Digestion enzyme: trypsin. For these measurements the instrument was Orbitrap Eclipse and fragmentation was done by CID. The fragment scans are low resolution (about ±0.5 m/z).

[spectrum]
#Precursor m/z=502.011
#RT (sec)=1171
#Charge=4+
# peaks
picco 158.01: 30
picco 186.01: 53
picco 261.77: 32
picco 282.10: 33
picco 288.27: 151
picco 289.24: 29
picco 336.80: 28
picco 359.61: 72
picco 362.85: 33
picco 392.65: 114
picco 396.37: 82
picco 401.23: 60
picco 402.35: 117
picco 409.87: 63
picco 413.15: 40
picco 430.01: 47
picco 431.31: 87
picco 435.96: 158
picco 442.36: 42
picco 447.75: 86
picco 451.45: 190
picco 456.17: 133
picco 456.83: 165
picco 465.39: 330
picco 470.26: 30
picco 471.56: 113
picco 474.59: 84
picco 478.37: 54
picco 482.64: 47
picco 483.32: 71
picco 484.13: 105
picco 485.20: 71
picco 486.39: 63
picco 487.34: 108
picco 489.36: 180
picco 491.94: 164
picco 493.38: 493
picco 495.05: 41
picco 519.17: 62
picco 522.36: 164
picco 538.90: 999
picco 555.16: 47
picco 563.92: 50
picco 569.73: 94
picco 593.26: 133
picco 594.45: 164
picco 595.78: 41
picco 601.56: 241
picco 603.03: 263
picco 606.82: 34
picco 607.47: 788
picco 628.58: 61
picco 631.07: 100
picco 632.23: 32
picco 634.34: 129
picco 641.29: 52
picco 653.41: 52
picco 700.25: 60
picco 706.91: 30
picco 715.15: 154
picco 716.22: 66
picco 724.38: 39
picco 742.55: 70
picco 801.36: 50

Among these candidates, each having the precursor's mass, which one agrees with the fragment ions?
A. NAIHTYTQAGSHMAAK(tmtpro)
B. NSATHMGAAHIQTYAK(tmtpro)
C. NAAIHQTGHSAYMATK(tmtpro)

Choice A (NAIHTYTQAGSHMAAK(tmtpro)). The counts of b and y ions that match are 29 for A, 11 for B and 9 for C.

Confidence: secure, 99%
Annotated peaks:
mz,ion
158.01,a2
186.01,b2
282.10,b3-NH3
402.35,y9+++
431.31,y5++
435.96,y10+++ or b4
451.45,y1
456.17,b8-H2O++
465.39,b8++
491.94,b9-H2O++
522.36,y2
538.90,y8++
569.73,y13+++
593.26,y3
603.03,y9++
607.47,y14+++
631.07,y15+++
641.29,b12++
653.41,y10++
700.25,b6
706.91,b13++
724.38,y4
801.36,b7